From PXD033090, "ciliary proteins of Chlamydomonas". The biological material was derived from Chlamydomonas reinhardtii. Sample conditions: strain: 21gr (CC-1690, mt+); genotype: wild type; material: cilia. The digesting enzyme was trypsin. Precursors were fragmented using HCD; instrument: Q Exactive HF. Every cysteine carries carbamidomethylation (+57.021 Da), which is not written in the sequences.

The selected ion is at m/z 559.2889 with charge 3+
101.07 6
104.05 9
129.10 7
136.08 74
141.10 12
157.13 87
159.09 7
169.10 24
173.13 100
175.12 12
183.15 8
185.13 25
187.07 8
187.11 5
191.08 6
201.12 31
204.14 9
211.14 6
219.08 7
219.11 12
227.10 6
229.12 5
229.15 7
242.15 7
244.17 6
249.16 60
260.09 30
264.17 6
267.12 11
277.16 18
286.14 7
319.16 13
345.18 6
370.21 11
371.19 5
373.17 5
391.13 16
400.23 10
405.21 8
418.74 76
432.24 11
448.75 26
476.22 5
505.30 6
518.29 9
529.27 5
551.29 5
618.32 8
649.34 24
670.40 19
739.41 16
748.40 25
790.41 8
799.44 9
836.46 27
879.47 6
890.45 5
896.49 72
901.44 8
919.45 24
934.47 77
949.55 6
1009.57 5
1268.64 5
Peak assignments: y2 +PK at 244.17 | y6 at 670.40 | y7 +E at 799.44 | y7^2 at 400.23 | y8 +P at 896.49 | y8^2 at 448.75 | y9 +L at 1009.57 | y9^2 at 505.30 | y12 +SGD at 1268.64 | b2 +IY at 277.16 | y1-H2O at 129.10 | y8-NH3 at 879.47 | a2 at 249.16 | internal SGD at 260.09 | internal GDL at 286.14 | internal SGDL at 373.17 | internal MSGD at 391.13 | imm M at 104.05 | imm Y at 136.08
Match: IYMSGDLPEGNVRPK (99%)
Elemental formula: C73H118N20O23S
Share of listed intensity explained: 33%
Backbone bonds with an ion: 7 of 14
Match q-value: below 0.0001
Neutral mass: 1674.845 Da
Order not shown by the fragments: I1-Y2, S4-D6, G10-R13, P14-K15